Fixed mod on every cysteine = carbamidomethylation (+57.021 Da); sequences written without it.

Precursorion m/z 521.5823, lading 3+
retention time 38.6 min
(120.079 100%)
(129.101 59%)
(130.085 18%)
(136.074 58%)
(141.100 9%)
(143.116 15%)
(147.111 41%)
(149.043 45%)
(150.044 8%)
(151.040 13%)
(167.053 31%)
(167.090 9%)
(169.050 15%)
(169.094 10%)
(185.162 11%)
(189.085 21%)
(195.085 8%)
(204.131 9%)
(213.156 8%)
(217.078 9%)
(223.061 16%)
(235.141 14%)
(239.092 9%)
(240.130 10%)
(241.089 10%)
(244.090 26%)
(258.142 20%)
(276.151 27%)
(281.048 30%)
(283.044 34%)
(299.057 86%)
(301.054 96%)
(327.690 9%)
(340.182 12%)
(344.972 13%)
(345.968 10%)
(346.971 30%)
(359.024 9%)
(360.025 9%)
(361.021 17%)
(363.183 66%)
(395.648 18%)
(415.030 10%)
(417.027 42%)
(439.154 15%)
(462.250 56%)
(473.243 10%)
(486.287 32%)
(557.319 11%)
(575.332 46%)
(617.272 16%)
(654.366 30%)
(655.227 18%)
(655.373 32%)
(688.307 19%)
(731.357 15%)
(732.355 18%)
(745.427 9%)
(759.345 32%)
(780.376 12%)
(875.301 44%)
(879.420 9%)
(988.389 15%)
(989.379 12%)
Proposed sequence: SEGHEDYGLLVSEK
Confidence in the match: 99%
Theoretical neutral mass: 1561.7260 Da
Share of listed intensity explained: 34%
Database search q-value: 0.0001
Precursor neutral mass: 1561.725 Da
Annotated peaks: 147.111 [y1]; 276.151 [y2]; 363.183 [y3]; 462.250 [y4]; 575.332 [y5]; 745.427 [y7]; 217.078 [b2]; 655.227 [b6]; 875.301 [b8]; 988.389 [b9]; 129.101 [y1-H2O]; 130.085 [y1-NH3]; 258.142 [y2-H2O]; 557.319 [y5-H2O]; 189.085 [a2]; 439.154 [internal-GHED]; 136.074 [imm Y]

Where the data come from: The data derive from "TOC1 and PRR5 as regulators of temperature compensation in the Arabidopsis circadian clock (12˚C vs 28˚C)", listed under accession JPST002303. The sample analysed here came from Arabidopsis thaliana. Enzymatic digestion was performed using trypsin. These are HCD spectra acquired on Orbitrap Exploris 480.